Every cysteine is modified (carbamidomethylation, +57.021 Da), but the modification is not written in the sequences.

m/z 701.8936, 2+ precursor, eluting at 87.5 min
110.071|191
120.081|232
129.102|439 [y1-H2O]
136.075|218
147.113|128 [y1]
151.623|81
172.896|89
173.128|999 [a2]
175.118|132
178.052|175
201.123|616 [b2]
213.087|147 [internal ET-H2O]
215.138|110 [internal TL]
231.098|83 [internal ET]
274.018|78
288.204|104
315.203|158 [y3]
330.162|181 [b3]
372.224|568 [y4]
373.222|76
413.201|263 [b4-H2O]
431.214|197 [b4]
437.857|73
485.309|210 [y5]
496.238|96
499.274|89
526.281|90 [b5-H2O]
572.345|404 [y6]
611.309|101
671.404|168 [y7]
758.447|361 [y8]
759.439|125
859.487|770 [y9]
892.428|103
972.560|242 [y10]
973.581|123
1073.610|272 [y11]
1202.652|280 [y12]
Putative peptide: SIETLTSVSIGPAK - 99%
Mods: none
Calculated monoisotopic mass: 1401.7715 Da
Precursor error: +0.8 ppm
Bond coverage: 11 of 13
Observed mass: 1401.773 Da
Residues whose order the peaks leave open: S1-I2, P12-A13

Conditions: Source species: Bacillus atrophaeus ATCC 9372. The peptides come from proteins digested with trypsin. What were the spectra measured on? Q Exactive HF.